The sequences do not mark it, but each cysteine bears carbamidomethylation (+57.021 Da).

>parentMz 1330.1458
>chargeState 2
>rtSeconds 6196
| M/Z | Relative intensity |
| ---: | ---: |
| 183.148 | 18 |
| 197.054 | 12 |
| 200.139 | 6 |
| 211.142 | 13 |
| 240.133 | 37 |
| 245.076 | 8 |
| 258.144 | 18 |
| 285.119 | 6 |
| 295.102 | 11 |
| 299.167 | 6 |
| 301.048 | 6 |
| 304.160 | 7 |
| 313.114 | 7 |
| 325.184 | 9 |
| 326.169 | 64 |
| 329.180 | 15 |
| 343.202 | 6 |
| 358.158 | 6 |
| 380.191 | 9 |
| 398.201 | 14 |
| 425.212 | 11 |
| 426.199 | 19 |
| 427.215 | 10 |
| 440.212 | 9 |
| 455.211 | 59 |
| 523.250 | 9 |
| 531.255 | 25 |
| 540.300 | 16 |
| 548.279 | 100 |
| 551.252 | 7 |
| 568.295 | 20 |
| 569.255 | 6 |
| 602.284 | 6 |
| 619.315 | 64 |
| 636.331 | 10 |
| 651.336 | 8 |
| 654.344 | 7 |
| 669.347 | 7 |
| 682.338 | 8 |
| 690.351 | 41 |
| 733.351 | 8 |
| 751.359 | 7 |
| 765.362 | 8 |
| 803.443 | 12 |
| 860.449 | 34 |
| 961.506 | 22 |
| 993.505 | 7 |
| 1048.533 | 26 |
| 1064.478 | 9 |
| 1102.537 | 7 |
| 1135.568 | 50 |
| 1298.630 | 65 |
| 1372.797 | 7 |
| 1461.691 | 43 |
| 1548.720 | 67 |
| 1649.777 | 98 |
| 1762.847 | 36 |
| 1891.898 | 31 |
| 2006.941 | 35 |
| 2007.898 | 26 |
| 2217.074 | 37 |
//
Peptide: GSLANPLDEITSYYSSTGLAAPFER, 99%
PTMs: none
Monoisotopic mass: 2658.2813 Da
Explained intensity: 83%
Source protein: Putative (Glutamate-ammonia-ligase) adenylyltransferase, subunit A (Modular protein) (NITMOv2_1289, A0A0K2GAU2)
Residues: 539-563
Species: Nitrospira moscoviensis
Measured neutral mass: 2658.277 Da
Residues whose order the peaks leave open: G1-L3, P6-L7, P22-F23, E24-R25
Annotation:
548.279 → y4
1649.777 → y15
1548.720 → y14
1298.630 → y12
326.169 → int. PLD
619.315 → y5
455.211 → int. PLDE
1135.568 → y11
1461.691 → y13
690.351 → y6
240.133 → b3-H2O
2217.074 → y20
1762.847 → y16
2006.941 → y18
860.449 → y8
1891.898 → y17
1048.533 → y10
531.255 → y4-NH3
961.506 → y9
568.295 → int. PLDEI
426.199 → b5-NH3
183.148 → int. PL-CO
258.144 → b3
329.180 → b4
211.142 → int. PL
803.443 → y7
425.212 → b5-H2O
636.331 → b7-NH3
440.212 → int. NPLD
325.184 → int. NPL
523.250 → b6-NH3
245.076 → int. DE
304.160 → y2
751.359 → b8-NH3
602.284 → y5-NH3
358.158 → int. LDE

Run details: Organism of origin: Nitrospira moscoviensis. Conditions of this sample: run type: fraction series; strain: M-1; genome: NZ_CP011801.1; material: cells; medium: NOB mineral salts medium with nitrite; setting: membrane bioreactor, steady state; extract: soluble protein fraction, high pH reversed-phase fractionated; fraction: high pH fraction 6. Digestion of the proteins employed trypsin. The instrument in this experiment was Q Exactive.